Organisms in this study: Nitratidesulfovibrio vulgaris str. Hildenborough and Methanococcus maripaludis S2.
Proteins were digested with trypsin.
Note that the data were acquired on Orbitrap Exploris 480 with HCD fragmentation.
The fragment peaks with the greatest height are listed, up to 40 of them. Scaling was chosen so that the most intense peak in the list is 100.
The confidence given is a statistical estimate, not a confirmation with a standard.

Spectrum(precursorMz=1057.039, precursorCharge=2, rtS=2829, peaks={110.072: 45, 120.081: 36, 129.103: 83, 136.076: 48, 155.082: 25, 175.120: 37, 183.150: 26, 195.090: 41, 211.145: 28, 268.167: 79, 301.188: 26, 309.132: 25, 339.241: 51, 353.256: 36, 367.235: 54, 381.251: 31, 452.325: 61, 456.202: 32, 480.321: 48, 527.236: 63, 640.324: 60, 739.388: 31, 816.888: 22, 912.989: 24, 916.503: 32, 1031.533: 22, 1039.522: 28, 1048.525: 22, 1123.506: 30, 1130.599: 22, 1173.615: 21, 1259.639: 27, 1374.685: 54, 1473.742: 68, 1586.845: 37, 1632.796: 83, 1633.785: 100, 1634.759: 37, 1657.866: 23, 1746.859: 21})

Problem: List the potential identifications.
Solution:
  GHNFAIVDEVDSILIDEAR	high, 99%

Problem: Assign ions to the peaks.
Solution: 1473.742 [y13], 527.236 [b5], 640.324 [b6], 1374.685 [y12], 110.072 [H immonium], 195.090 [b2], 175.120 [y1], 1586.845 [y14], 120.081 [F immonium], 456.202 [b4], 916.503 [y8], 739.388 [b7], 1259.639 [y11], 309.132 [b3], 1657.866 [y15], 1130.599 [y10], 1048.525 [p-NH3 2+], 1031.533 [y9]

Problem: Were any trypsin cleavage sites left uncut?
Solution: No.

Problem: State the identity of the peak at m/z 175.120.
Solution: It is y1 at m/z 175.120: the last residue (R), charge 1+.

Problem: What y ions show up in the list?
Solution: y1, y8, y9, y10, y11, y12, y13, y14 and y15.